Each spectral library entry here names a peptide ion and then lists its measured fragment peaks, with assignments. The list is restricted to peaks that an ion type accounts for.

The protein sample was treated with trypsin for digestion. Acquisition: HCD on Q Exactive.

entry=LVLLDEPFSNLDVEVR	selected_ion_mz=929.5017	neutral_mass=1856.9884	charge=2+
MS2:
175.119, 22 y(1)
185.165, 26 a(2)
199.180, 13 internal LL-28
201.123, 5 internal LD-28
213.160, 53 b(2)
227.175, 10 internal LL
228.134, 5 internal NL
229.118, 9 internal LD
245.075, 6 internal DE
274.187, 10 y(2)
326.243, 41 b(3)
342.202, 18 internal LLD
358.161, 10 internal LDE
403.231, 11 y(3)
457.229, 8 internal LDVE
471.246, 11 internal LLDE
502.300, 11 y(4)
554.354, 5 b(5)
588.305, 15 y(10)(2+)
617.324, 9 y(5)
730.416, 6 y(6)
844.457, 8 y(7)
1078.553, 9 y(9)
1175.604, 100 y(10)
1287.622, 5 y(11)-17
1304.648, 21 y(11)
1419.674, 41 y(12)
1532.754, 16 y(13)
1645.844, 8 y(14)
Certainty: very strong

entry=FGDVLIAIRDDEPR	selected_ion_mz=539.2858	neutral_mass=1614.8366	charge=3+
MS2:
120.081, 100 Imm-F
157.134, 2 internal IA-28
175.119, 8 y(1)
177.102, 10 a(2)
185.129, 3 internal IA
185.165, 2 internal VL-28
205.097, 13 b(2)
213.160, 3 internal VL
255.145, 3 y(2)-17
272.171, 52 y(2)
320.123, 23 b(3)
391.197, 8 a(4)
401.214, 9 y(3)
419.191, 3 b(4)
486.247, 9 y(8)(2+)
516.241, 4 y(4)
542.790, 18 y(9)(2+)
599.332, 36 y(10)(2+)
648.866, 21 y(11)(2+)
706.380, 30 y(12)(2+)
734.890, 57 y(13)(2+)
954.453, 3 y(8)-17
Certainty: very strong

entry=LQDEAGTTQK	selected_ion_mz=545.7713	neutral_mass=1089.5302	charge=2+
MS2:
84.081, 25 Imm-K-17
86.097, 100 Imm-L/I
101.071, 5 Imm-Q
102.055, 4 Imm-E
129.102, 77 y(1)-18
130.087, 10 y(1)-17
147.113, 46 y(1)
225.123, 17 b(2)-17
242.150, 29 b(2)
258.144, 24 y(2)-17
376.219, 9 y(3)
480.227, 12 y(9)-18(2+)
489.230, 5 y(9)(2+)
534.286, 14 y(5)
536.765, 10 p-18(2+)
605.324, 13 y(6)
734.370, 19 y(7)
849.395, 66 y(8)
960.427, 12 y(9)-17
977.456, 5 y(9)
Certainty: very strong